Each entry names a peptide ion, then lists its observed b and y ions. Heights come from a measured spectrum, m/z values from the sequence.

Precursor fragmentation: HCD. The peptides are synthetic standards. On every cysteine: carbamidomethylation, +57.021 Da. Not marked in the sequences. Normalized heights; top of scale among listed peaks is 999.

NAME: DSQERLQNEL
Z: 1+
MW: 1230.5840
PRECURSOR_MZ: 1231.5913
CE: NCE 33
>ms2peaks
(331.125,40) "b3"
(375.187,20) "y3"
(460.167,80) "b4"
(503.246,40) "y4"
(616.269,180) "b5"
(729.353,70) "b6"
(772.431,240) "y6"
(857.411,50) "b7"
(901.474,30) "y7"
(971.454,70) "b8"
(1029.532,20) "y8"
(1100.497,160) "b9"
(1116.564,999) "y9"

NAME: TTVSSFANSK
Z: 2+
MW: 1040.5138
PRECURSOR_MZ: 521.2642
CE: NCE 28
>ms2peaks
(147.113,50) "y1"
(203.103,370) "b2"
(234.145,30) "y2"
(302.171,20) "b3"
(327.166,10) "y6^2"
(348.188,70) "y3"
(389.203,20) "b4"
(419.225,90) "y4"
(420.217,30) "y8^2"
(566.293,120) "y5"
(653.325,270) "y6"
(740.357,999) "y7"
(839.426,849) "y8"
(940.473,50) "y9"

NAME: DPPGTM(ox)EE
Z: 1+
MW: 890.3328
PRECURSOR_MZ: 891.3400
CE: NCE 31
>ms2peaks
(213.087,200) "b2"
(310.140,150) "b3"
(367.161,80) "b4"
(424.138,200) "y3"
(468.209,200) "b5"
(525.186,40) "y4"
(679.260,999) "y6"
(744.287,70) "b7"
(776.313,440) "y7"

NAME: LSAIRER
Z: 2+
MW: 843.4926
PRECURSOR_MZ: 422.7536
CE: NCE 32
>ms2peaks
(175.119,999) "y1"
(201.123,380) "b2"
(272.160,95) "b3"
(287.177,143) "y4^2"
(304.162,190) "y2"
(322.696,380) "y5^2"
(366.212,951) "y6^2"
(385.245,95) "b4"
(460.263,333) "y3"
(541.346,238) "b5"
(573.347,95) "y4"
(644.384,333) "y5"
(670.388,476) "b6"
(731.416,571) "y6"

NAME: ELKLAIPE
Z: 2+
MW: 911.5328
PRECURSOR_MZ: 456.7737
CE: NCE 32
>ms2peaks
(148.060,40) "y1"
(243.134,20) "b2"
(245.113,999) "y2"
(371.229,30) "b3"
(484.313,40) "b4"
(555.350,120) "b5"
(668.434,90) "b6"

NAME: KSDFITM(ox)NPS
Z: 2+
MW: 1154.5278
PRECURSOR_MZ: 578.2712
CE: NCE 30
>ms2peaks
(203.103,999) "y2"
(216.134,20) "b2"
(317.146,140) "y3"
(331.161,40) "b3"
(477.223,30) "b8^2"
(478.230,70) "b4"
(565.229,70) "y5"
(591.314,240) "b5"
(692.361,90) "b6"
(839.397,140) "b7"
(953.440,340) "b8"

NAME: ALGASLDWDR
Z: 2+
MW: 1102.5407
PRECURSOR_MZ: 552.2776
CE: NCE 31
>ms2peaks
(175.119,110) "y1"
(185.128,250) "b2"
(242.150,240) "b3"
(290.146,20) "y2"
(313.187,30) "b4"
(396.188,10) "y6^2"
(476.225,190) "y3"
(591.252,160) "y4"
(704.336,130) "y5"
(791.368,370) "y6"
(862.405,130) "y7"
(919.427,999) "y8"
(1032.511,10) "y9"

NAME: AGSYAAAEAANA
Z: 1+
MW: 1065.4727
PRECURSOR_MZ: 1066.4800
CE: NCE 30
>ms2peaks
(379.161,274) "b4"
(450.198,593) "b5"
(521.235,999) "b6"
(592.273,856) "b7"
(721.315,395) "b8"
(792.352,648) "b9"
(863.389,494) "b10"

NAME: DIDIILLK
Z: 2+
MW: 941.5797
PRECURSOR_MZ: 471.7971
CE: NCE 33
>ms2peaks
(147.113,230) "y1"
(229.118,461) "b2"
(260.197,307) "y2"
(344.145,154) "b3"
(373.281,282) "y3"
(457.229,51) "b4"
(486.365,179) "y4"
(599.449,154) "y5"
(714.476,999) "y6"

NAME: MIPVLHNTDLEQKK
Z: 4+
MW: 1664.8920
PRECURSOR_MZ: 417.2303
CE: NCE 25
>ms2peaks
(147.113,50) "y1"
(245.132,90) "b2"
(275.208,20) "y2"
(323.200,70) "y5^2"
(403.266,20) "y3"
(431.237,20) "y7^2"
(442.245,10) "y11^3"
(474.596,999) "y12^3"
(488.259,40) "y8^2"
(512.291,20) "y13^3"
(532.309,40) "y4"
(556.788,110) "y9^2"
(613.330,230) "y10^2"
(645.393,50) "y5"
(662.865,130) "y11^2"
(711.391,50) "y12^2"
(760.420,50) "y6"
(861.468,30) "y7"
(975.511,30) "y8"

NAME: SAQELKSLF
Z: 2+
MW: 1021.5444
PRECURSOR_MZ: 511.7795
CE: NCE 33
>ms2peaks
(159.076,480) "b2"
(166.086,999) "y1"
(287.135,140) "b3"
(416.178,250) "b4"
(494.297,380) "y4"
(529.262,110) "b5"
(607.381,370) "y5"
(736.424,310) "y6"
(744.389,340) "b7"
(857.473,110) "b8"
(864.483,140) "y7"

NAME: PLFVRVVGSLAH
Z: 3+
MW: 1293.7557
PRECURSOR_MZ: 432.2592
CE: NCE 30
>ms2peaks
(156.077,999) "y1"
(211.144,130) "b2"
(227.114,240) "y2"
(307.195,40) "b5^2"
(340.198,20) "y3"
(356.729,20) "b6^2"
(419.748,20) "y8^2"
(469.283,100) "y9^2"
(478.290,20) "b9^2"
(484.251,60) "y5"
(542.817,559) "y10^2"
(583.320,20) "y6"
(599.359,420) "y11^2"
(682.388,20) "y7"
(712.450,20) "b6"
(937.558,20) "y9"
(955.572,80) "b9"
(1068.656,30) "b10"

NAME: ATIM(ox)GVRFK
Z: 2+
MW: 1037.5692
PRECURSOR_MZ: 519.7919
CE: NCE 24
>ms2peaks
(147.113,119) "y1"
(173.092,209) "b2"
(286.176,89) "b3"
(294.181,134) "y2"
(373.205,45) "b7^2"
(377.207,224) "y6^2"
(433.212,119) "b4"
(433.749,999) "y7^2"
(446.739,30) "b8^2"
(450.282,209) "y3"
(484.273,418) "y8^2"
(549.351,60) "y4"
(606.372,597) "y5"
(745.403,134) "b7"
(753.408,686) "y6"
(866.492,253) "y7"
(892.471,134) "b8"